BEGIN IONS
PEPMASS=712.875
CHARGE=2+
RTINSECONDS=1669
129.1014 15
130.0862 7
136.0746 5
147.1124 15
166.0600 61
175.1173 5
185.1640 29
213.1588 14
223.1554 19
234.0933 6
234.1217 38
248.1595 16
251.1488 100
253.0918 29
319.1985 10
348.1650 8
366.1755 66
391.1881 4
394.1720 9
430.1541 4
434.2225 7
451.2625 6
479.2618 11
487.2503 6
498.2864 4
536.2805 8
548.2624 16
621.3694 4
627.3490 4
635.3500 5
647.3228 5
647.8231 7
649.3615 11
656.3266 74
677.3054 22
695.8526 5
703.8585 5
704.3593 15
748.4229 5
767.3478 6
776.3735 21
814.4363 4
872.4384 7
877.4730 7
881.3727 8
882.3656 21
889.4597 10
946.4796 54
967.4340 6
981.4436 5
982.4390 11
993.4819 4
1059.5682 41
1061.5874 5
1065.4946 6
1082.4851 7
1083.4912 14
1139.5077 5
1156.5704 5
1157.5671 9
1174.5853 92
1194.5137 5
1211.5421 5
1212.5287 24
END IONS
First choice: IHDLGLVENDATK - 0.99
Modifications: none | Chemical formula: C61H101N17O22 | Intensity explained: 73% | Bond coverage: 12 of 12 | Protein: Elongation factor-like 1 (CELE_K10C3.5, O17944) | Organism: Caenorhabditis elegans | Order not shown by the fragments: none
Annotation:
ion	m/z
b2	251.1488
y11	1174.5853
y12^2+	656.3266
b3	366.1755
y9	946.4796
y10	1059.5682
int HD	253.0918
int LV-28	185.1640
y6	677.3054
y7	776.3735
a2	223.1554
y2	248.1595
y5	548.2624
y1-18	129.1014
precursor-17^2+	704.3593
y1	147.1124
int LV	213.1588
b4	479.2618
b6	649.3615
y3	319.1985
y8	889.4597
y11-17	1157.5671
b5	536.2805
b3-18	348.1650
y4	434.2225
y8-17	872.4384
y1-17	130.0862
y12-18^2+ isotope	647.8231
b8	877.4730
b9-18^2+	487.2503
a4	451.2625
precursor-18^2+	703.8585
y11-18	1156.5704
y12-18^2+	647.3228
a6	621.3694
int ENDA	430.1541

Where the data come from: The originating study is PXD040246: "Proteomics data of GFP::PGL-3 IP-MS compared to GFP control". Source species: Caenorhabditis elegans. The sample: material: embryos; treatment: heat stress (26 °C); extract: GFP-Trap immunoprecipitation. Protein cleavage by trypsin. Recorded with HCD fragmentation (instrument: Orbitrap Exploris 480).